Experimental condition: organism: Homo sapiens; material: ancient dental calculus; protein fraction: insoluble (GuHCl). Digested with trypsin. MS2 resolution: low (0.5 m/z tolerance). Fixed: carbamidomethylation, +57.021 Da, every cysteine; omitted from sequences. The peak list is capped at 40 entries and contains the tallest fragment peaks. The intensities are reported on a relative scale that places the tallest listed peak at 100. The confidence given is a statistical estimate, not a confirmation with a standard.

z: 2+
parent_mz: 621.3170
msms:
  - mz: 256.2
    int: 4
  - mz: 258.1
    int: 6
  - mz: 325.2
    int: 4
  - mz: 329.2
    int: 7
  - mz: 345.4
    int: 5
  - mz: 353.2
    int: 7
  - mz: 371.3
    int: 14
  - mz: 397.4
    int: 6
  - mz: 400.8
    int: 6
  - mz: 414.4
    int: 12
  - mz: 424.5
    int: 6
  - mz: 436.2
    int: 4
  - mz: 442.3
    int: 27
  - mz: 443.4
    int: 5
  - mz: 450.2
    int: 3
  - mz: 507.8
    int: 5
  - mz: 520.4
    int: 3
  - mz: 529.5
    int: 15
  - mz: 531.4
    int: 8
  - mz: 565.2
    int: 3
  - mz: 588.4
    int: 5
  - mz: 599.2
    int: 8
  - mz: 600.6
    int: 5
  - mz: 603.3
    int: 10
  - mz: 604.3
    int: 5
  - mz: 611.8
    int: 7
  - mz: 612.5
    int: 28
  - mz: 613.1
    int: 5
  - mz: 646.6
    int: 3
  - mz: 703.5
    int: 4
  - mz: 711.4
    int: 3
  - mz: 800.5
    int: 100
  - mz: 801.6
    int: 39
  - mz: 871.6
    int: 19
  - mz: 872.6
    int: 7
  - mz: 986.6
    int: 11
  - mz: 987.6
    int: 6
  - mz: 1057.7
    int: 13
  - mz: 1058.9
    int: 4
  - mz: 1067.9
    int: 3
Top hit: LAADAPGDWGIR (0.50) / LAADAPGDWGLR (0.50)
These differ only by I and L, which have the same mass.
Measured neutral mass: 1240.619 Da
What each peak is for the first candidate:
256.2	b3
345.4	y3
353.2	b4-H2O
371.3	b4
400.8	y7^2
414.4	a5
442.3	b5
443.4	b5+i
520.4	y10-H2O^2
529.5	y10^2
531.4	y4
612.5	precursor-H2O^2
646.6	y5
703.5	y6
711.4	b8
800.5	y7
801.6	y7+i
871.6	y8
872.6	y8+i
986.6	y9
987.6	y9+i
1057.7	y10